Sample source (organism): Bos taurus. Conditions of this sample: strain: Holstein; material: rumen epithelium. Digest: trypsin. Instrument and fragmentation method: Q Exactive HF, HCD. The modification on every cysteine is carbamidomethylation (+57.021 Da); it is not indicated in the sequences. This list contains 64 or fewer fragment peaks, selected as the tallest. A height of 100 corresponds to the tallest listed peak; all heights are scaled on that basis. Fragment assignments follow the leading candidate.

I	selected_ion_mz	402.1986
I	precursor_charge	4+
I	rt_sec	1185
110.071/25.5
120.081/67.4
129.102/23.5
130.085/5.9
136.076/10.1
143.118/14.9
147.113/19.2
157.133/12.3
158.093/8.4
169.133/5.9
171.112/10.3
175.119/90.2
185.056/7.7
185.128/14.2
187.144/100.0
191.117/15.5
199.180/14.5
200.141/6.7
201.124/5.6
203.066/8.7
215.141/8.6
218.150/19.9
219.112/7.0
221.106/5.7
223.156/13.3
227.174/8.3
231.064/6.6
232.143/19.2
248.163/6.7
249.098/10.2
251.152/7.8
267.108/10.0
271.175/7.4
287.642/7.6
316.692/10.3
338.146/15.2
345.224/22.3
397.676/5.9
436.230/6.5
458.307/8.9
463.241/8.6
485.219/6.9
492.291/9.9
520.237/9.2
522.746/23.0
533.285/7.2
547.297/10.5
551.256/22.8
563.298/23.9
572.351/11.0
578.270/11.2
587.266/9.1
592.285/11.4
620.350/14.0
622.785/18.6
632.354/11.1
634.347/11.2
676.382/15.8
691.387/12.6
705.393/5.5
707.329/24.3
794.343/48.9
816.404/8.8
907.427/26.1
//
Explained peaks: 175.12 y1 +R, 463.24 y3 +CK, 592.29 y4 +E, 794.34 y6 +SD, 397.68 y6²⁺, 907.43 y7 +I, 522.75 y8²⁺ +H, 587.27 y9²⁺ +E, 622.79 y10²⁺ +A, 215.14 b2 +TI, 158.09 y1-NH3, 287.64 y4-H2O²⁺, 707.33 b12-H2O²⁺, 187.14 a2, 185.06 internal SD-H2O, 191.12 internal FA-CO, 201.12 internal IS, 203.07 internal SD, 219.11 internal FA, 223.16 internal HI-CO, 249.10 internal EH-H2O, 251.15 internal HI, 267.11 internal EH, 338.15 internal AEH, 110.07 Imm-H, 120.08 Imm-F
Call: TIFAEHISDECKR
Match confidence: near certain
Modifications: only the fixed ones; Formula: C68H108N20O23S; Theoretical neutral mass: 1604.7617 Da; Mass error: +2.2 ppm; Matched intensity: 56%; Cleavages seen: 9 of 12; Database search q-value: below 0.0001; Protein: Large ribosomal subunit protein uL3 (RPL3, P39872); Location: 104-116; Species: Bos taurus; Precursor neutral mass: 1604.765 Da; Residues whose order the peaks leave open: T1-I2, S8-D9, C11-K12